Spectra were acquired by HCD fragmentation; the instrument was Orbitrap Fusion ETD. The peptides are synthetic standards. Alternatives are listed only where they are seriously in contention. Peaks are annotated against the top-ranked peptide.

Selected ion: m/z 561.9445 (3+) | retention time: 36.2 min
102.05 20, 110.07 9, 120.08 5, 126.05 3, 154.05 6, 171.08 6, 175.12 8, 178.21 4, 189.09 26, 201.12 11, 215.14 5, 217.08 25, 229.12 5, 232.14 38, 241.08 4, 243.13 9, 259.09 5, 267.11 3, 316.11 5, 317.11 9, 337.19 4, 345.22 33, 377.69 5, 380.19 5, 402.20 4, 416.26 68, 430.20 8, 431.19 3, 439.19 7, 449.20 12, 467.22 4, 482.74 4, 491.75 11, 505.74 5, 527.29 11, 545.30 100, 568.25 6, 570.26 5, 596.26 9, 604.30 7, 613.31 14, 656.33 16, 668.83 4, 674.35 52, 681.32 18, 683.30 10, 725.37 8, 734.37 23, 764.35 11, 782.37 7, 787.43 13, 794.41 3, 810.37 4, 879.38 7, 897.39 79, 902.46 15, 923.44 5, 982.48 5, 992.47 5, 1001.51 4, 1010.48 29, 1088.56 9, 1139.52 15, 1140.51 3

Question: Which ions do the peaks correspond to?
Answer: 545.30 -> y5; 897.39 -> b8; 416.26 -> y4; 674.35 -> y6; 232.14 -> y2; 345.22 -> y3; 1010.48 -> b9; 189.09 -> a2; 217.08 -> b2; 734.37 -> y13 2+; 102.05 -> Imm-E; 656.33 -> y6-H2O; 902.46 -> y8; 1139.52 -> b10; 613.31 -> y11 2+; 787.43 -> y7; 449.20 -> b8 2+; 527.29 -> y5-H2O; 201.12 -> int(DL-CO); 764.35 -> b7-H2O; 683.30 -> b6; 596.26 -> b5; 243.13 -> int(EL); 1088.56 -> y10; 110.07 -> Imm-H; 725.37 -> y13-H2O 2+; 175.12 -> y1; 439.19 -> int(HSVD); 604.30 -> y11-H2O 2+; 879.38 -> b8-H2O; 782.37 -> b7; 570.26 -> b10 2+; 992.47 -> b9-H2O; 380.19 -> int(LEH); 982.48 -> a9; 215.14 -> int(EL-CO); 505.74 -> b9 2+; 229.12 -> int(DL); 259.09 -> int(EE); 668.83 -> y12-H2O 2+; 241.08 -> int(EE-H2O); 467.22 -> int(LEHS); 1140.51 -> b10 M+1; 267.11 -> int(EH)

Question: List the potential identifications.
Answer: SELEHSVDLEEALGR
P(correct): 0.99
Close rivals: -

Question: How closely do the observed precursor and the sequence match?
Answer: Theoretical m/z 561.9443; mass error +0.3 ppm.